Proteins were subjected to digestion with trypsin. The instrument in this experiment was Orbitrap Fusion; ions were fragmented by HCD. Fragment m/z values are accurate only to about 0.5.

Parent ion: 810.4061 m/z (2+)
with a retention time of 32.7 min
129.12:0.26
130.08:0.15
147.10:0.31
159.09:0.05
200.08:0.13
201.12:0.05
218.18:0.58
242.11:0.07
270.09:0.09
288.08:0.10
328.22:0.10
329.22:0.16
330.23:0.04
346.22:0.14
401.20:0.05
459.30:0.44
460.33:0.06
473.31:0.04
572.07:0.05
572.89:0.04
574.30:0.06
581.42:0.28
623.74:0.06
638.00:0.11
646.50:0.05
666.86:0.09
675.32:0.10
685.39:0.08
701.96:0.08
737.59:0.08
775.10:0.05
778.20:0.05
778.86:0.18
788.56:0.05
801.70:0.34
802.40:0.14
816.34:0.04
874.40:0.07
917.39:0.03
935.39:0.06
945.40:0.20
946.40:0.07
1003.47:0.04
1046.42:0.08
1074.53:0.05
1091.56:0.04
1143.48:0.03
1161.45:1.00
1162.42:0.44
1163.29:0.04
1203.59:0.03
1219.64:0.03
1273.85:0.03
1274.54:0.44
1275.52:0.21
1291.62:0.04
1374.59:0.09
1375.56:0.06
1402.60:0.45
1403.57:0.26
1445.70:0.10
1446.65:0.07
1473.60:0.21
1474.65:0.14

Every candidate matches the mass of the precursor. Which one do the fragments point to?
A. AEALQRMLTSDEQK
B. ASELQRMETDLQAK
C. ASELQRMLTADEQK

Answer: B

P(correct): 99%
Labelled peaks: y1 = 147.10, y2 = 218.18, y3 = 346.22, y4 = 459.30, y5 = 574.30, y6 = 675.32, y8 = 935.39, y9 = 1091.56, y10 = 1219.64, y11^2 = 666.86, b2 = 159.09, b3 = 288.08, b4 = 401.20, b6 = 685.39, b7 = 816.34, b8 = 945.40, b8^2 = 473.31, b9 = 1046.42, b10 = 1161.45, b10^2 = 581.42, b11 = 1274.54, b11^2 = 638.00, b12 = 1402.60, b13 = 1473.60, y1-18 = 129.12, y2-18 = 200.08, y3-18 = 328.22, y3-17 = 329.22, y9-17 = 1074.53, b3-18 = 270.09, b10-18 = 1143.48, a12 = 1374.59, a13 = 1445.70, parent-18^2 = 801.70, y4 13C = 460.33, b8 13C = 946.40, b10 13C = 1162.42, b11 13C = 1275.52, b12 13C = 1403.57, b13 13C = 1474.65